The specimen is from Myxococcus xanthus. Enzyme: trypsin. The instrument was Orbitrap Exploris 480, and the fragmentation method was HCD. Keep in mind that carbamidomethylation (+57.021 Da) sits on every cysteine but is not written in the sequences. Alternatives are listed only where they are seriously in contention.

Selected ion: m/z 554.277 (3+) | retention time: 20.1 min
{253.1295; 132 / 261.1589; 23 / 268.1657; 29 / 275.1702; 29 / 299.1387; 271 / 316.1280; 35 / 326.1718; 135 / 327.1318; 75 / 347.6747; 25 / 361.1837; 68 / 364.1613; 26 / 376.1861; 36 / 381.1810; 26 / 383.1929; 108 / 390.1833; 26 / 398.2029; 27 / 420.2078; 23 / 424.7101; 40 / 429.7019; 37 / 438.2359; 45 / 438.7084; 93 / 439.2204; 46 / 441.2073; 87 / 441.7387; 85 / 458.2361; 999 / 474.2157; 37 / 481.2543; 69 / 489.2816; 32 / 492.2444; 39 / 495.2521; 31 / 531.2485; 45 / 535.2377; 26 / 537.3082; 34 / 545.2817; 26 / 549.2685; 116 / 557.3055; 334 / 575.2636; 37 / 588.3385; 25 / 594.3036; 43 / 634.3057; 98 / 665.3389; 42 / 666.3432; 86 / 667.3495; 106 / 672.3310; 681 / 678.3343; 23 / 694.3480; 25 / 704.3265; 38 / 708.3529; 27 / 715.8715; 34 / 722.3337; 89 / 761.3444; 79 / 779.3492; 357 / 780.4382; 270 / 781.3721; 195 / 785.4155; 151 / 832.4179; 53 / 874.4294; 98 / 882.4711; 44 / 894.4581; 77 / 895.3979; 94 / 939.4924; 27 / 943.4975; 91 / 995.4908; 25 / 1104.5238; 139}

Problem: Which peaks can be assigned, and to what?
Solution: 361.1837 -> y3 +ADR, 458.2361 -> y4 +P, 557.3055 -> y5 +V, 672.3310 -> y6 +D, 785.4155 -> y7 +I, 882.4711 -> y8 +P, 441.7387 -> y8^2+, 939.4924 -> y9 +G, 594.3036 -> y11^2+ +TF, 715.8715 -> y13^2+ +KD, 474.2157 -> b4, 575.2636 -> b5 +T, 722.3337 -> b6 +F, 779.3492 -> b7 +G, 390.1833 -> b7^2+, 438.7084 -> b8^2+ +P, 495.2521 -> b9^2+ +I, 1104.5238 -> b10 +D, 441.2073 -> y4-NH3, 704.3265 -> b6-H2O, 761.3444 -> b7-H2O, 381.1810 -> b7-H2O^2+, 429.7019 -> b8-H2O^2+, 268.1657 -> internal GPI, 326.1718 -> internal PID, 383.1929 -> internal GPID, 492.2444 -> internal KDTF

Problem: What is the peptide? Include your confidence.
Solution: TEKDTFGPIDVPADR (0.99)